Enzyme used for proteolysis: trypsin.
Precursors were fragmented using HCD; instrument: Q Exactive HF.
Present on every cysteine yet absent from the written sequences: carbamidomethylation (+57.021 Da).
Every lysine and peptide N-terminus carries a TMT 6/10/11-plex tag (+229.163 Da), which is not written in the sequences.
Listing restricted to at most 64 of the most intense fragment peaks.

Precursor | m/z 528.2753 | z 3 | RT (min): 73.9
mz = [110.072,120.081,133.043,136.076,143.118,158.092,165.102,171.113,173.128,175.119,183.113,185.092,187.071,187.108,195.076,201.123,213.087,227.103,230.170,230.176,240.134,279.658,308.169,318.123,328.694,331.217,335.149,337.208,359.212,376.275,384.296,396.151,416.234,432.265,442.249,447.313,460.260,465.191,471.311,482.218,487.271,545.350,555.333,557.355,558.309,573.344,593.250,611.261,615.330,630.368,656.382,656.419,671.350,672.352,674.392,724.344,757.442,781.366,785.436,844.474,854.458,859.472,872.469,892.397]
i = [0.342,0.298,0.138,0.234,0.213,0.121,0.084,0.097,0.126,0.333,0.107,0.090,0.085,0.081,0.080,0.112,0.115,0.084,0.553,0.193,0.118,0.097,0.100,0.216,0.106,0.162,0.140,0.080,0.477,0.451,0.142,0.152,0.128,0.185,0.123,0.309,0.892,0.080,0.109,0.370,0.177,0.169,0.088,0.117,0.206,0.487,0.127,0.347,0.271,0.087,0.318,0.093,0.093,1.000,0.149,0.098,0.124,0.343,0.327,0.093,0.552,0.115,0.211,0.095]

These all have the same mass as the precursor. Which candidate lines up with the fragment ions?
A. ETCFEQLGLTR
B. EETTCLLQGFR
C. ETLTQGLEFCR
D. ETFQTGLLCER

Choice C (ETLTQGLEFCR). Count the b and y ions that match: 3 for A, 2 for B, 11 for C and 3 for D.

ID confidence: 0.99
Ion assignments: 120.081 (immonium F) | 133.043 (immonium C(cam)) | 143.118 (internal GL-CO) | 158.092 (y1-NH3) | 171.113 (internal GL) | 175.119 (y1) | 230.170 (tag ion) | 318.123 (y2-NH3) | 331.217 (a1) | 335.149 (y2) | 359.212 (b1) | 432.265 (a2) | 442.249 (b2-H2O) | 460.260 (b2) | 465.191 (y3-NH3) | 482.218 (y3) | 545.350 (a3) | 555.333 (b3-H2O) | 573.344 (b3) | 593.250 (y4-H2O) | 611.261 (y4) | 656.382 (b4-H2O) | 674.392 (b4) | 724.344 (y5) | 781.366 (y6) | 859.472 (b6) | 892.397 (y7-NH3)